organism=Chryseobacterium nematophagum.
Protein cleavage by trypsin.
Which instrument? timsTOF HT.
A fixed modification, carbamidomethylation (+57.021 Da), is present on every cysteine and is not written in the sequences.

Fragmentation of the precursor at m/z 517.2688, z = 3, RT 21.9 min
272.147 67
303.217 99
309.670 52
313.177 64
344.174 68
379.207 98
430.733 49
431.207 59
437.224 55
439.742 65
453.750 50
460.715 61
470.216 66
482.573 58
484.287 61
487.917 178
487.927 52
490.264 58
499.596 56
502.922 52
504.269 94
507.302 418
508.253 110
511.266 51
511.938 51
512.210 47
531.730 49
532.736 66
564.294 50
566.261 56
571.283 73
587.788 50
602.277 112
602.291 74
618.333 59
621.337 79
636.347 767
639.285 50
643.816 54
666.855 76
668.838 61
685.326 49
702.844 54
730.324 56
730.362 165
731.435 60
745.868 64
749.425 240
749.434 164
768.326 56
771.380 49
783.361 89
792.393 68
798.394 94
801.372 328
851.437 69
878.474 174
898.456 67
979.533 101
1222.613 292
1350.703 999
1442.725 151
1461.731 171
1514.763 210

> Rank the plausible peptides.
AQKNETELEGFRK
Chance of being right: 99%
Competing matches: none

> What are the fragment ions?
303.217 y2 +RK; 507.302 y4 +GF; 636.347 y5 +E; 749.434 y6 +L; 878.474 y7 +E; 439.742 y7^2+; 979.533 y8 +T; 490.264 y8^2+; 1222.613 y10 +NE; 1350.703 y11 +K; 571.283 b5; 801.372 b7 +TE; 618.333 y5-H2O; 309.670 y5-H2O^2+; 430.733 y7-H2O^2+; 666.855 y11-H2O^2+; 1461.731 y12-NH3; 783.361 b7-H2O; 511.266 prec-H2O^3+

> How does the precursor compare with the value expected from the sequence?
The computed m/z is 517.2705; the error is therefore -3.3 ppm.

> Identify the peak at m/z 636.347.
m/z 636.347 is assigned as y5, that is, the last 5 residues (EGFRK), charge 1+.